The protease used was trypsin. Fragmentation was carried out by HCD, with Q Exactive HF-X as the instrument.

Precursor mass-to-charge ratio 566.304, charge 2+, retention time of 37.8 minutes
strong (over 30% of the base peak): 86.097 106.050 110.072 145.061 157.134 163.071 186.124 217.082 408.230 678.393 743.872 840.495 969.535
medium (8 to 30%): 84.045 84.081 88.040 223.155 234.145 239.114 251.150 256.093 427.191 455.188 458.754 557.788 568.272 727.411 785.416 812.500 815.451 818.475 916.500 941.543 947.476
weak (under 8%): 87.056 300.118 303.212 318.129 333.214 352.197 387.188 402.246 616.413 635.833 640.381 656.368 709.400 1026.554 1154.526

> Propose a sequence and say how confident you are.
AIIREGSLEGS
Certainty: very high

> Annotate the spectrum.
{"84.045": "imm E-H2O", "86.097": "imm L/I", "88.040": "y1-H2O", "106.050": "y1", "145.061": "y2-H2O", "157.134": "a2", "163.071": "y2", "387.188": "y4-H2O", "557.788": "p-NH3(2+)", "640.381": "b6", "709.400": "b7-H2O", "727.411": "b7", "812.500": "a8", "840.495": "b8", "941.543": "a9", "947.476": "y9", "969.535": "b9", "1026.554": "b10"}

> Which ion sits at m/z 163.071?
The peak at m/z 163.071 comes from y2, that is, the last 2 residues (GS), charge 1+.